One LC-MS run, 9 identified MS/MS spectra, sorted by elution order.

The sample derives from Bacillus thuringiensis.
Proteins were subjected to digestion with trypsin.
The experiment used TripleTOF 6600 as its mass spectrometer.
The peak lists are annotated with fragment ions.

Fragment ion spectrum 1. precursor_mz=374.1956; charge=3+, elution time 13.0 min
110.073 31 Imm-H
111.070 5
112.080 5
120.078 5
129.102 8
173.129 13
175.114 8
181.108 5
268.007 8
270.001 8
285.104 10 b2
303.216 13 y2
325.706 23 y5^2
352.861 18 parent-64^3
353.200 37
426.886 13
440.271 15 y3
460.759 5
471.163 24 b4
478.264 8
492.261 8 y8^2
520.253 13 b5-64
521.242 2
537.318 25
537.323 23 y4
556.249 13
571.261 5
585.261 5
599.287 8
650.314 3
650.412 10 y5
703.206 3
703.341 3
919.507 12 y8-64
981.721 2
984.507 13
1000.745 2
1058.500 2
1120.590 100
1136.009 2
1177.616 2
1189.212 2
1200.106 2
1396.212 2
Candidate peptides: {"HM[Oxidation]GELPHKR": "confident"}
Modified residues: oxidation on M2
Elemental formula: C47H77N17O13S
Measured neutral mass: 1119.565 Da
Order not fixed by the main ion series: G3-E4, K8-R9

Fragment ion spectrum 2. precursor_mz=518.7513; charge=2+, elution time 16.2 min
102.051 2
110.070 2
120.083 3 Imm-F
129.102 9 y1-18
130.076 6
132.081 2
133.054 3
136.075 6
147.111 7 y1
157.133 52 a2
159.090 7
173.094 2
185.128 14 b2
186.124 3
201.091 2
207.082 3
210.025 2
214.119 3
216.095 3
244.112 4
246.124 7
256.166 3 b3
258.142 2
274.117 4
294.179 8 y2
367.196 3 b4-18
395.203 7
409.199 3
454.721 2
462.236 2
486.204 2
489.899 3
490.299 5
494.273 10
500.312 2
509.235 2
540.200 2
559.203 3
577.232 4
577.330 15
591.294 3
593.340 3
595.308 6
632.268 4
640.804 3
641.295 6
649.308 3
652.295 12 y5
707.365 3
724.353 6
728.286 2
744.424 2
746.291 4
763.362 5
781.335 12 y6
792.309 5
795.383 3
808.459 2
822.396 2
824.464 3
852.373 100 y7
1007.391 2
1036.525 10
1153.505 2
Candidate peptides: {"AIAENEDFK": "confident"}
Modified residues: none
Elemental formula: C45H69N11O17
Measured neutral mass: 1035.488 Da
Order not fixed by the main ion series: A1-I2, N5-D7

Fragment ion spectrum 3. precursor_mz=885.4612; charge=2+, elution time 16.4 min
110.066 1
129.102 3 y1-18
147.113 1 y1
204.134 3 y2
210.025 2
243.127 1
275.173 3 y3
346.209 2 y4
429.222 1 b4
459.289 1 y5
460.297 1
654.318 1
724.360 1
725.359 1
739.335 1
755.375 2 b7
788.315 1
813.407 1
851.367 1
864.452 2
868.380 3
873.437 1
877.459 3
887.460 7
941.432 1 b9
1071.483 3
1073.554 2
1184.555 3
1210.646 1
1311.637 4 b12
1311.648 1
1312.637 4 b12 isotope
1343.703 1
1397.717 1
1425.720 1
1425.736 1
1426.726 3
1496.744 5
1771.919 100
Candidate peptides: {"TGRNPQTGEEIQIAAGK": "probable"}
Modified residues: none
Elemental formula: C73H124N24O27
Measured neutral mass: 1768.908 Da
Order not fixed by the main ion series: T1-N4, P5-T7, G8-E9, E10-Q12

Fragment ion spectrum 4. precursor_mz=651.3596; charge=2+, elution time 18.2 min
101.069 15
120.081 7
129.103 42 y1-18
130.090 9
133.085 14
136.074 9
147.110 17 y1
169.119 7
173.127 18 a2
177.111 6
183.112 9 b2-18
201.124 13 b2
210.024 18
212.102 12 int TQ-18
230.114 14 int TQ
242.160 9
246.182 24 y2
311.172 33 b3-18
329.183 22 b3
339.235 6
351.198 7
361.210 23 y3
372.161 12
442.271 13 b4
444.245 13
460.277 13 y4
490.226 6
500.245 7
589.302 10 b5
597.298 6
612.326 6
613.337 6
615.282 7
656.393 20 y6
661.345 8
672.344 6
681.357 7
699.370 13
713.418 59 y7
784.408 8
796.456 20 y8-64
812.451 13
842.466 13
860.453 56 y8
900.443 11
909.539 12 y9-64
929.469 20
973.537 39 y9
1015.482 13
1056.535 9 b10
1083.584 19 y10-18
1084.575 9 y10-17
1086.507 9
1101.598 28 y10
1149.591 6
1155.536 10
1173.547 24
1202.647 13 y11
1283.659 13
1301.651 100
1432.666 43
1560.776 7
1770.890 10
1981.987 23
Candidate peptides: {"VTQIM[Oxidation]GPVVDVK": "confident"}
Modified residues: oxidation on M5
Elemental formula: C57H100N14O18S
Measured neutral mass: 1300.705 Da
Order not fixed by the main ion series: P7-V8

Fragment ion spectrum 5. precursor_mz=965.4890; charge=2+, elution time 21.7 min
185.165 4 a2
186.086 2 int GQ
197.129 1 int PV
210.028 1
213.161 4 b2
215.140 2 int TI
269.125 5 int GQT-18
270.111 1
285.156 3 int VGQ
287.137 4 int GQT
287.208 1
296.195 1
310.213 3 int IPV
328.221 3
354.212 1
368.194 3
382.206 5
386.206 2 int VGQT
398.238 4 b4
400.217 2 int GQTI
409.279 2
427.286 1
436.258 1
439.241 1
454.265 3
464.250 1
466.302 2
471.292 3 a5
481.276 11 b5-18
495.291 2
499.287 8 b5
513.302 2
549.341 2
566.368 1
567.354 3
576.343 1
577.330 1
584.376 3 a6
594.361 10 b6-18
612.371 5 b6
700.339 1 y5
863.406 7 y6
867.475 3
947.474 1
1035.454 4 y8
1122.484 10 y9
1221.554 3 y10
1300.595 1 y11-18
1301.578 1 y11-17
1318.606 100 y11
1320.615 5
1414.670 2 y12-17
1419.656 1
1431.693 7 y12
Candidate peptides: {"IVGQTIPVSGDYFNYTR": "confident"}
Modified residues: none
Elemental formula: C88H132N22O27
Measured neutral mass: 1928.963 Da
Order not fixed by the main ion series: I1-V2, G3-Q4, G10-D11, F13-R17

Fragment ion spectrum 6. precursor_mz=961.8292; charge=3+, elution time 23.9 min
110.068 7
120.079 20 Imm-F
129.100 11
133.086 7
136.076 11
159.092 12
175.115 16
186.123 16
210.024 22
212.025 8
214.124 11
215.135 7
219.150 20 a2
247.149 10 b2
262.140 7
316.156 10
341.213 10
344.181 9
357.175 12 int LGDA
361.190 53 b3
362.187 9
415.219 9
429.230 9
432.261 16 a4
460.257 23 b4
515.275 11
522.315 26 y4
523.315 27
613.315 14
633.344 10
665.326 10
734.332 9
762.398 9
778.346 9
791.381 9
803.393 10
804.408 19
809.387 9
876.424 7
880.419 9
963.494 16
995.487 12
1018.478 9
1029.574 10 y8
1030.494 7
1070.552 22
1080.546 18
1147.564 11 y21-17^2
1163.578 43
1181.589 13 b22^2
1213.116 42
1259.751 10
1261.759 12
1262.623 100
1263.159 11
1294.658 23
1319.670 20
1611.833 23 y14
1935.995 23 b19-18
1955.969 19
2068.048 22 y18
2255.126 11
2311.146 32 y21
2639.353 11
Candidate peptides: {"VFNVLGDAIDLDGELPADVHRDPIHR": "probable"}
Modified residues: none
Elemental formula: C127H199N37O40
Measured neutral mass: 2882.466 Da
Order not fixed by the main ion series: V1-F2, G6-A8, I9-D12, G13-D18, V19-D22, P23-R26

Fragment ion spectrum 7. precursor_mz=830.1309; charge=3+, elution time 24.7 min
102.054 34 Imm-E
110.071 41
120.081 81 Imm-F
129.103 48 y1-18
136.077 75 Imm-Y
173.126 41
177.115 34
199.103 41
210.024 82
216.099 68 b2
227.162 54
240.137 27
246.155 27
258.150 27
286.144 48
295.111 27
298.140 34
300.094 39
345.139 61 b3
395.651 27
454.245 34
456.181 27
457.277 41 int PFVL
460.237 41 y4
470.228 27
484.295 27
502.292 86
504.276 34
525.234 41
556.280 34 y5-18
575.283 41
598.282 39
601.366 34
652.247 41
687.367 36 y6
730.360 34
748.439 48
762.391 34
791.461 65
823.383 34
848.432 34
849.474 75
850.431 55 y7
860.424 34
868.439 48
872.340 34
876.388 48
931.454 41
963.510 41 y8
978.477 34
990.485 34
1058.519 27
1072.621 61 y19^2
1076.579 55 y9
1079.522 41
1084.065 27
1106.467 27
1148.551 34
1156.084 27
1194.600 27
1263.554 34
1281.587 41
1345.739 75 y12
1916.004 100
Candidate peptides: {"TNEPFVLITKPTAILYINPSEK": "probable"}
Modified residues: none
Elemental formula: C116H186N26O34
Measured neutral mass: 2487.371 Da
Order not fixed by the main ion series: T1-N2, P4-K10, P11-A13, I17-N18, P19-K22

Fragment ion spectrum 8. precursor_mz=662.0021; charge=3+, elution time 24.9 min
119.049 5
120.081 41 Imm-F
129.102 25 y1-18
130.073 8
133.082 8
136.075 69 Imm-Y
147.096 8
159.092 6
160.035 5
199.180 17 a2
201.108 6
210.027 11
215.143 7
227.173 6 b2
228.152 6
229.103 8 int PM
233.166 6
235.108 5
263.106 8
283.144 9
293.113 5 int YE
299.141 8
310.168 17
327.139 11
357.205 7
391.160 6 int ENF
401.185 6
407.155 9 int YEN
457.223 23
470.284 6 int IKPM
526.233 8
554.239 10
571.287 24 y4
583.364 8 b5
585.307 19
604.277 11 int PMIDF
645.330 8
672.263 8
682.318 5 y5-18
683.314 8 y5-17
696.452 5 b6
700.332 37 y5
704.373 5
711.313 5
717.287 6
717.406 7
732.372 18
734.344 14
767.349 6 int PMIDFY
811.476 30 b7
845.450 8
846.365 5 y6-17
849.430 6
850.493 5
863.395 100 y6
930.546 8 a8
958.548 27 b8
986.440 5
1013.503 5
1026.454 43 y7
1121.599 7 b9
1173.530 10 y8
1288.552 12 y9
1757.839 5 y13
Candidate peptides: {"LIKPMIDFYYENFYK": "confident"}
Modified residues: none
Elemental formula: C98H138N18O24S
Measured neutral mass: 1982.984 Da
Order not fixed by the main ion series: K3-M5, N12-K15

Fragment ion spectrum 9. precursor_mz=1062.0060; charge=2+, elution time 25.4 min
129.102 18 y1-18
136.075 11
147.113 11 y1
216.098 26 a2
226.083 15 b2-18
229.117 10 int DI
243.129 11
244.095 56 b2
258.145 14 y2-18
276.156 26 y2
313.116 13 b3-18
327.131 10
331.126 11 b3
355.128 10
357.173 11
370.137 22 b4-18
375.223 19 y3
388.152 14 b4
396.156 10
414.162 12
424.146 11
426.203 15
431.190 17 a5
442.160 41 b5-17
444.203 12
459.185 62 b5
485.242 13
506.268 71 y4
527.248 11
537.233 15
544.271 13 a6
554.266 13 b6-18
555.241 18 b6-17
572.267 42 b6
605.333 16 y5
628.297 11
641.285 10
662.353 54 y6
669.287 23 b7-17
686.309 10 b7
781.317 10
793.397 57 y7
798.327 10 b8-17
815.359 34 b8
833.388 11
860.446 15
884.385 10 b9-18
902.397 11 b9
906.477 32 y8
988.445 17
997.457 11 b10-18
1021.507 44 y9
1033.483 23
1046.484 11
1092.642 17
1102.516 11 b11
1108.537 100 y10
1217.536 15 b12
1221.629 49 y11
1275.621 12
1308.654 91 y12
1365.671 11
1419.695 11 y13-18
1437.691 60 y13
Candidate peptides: {"NESGALNESLSDIMGVMVEK": "confident"}
Modified residues: none
Elemental formula: C87H147N23O34S2
Measured neutral mass: 2121.997 Da
Order not fixed by the main ion series: N1-E2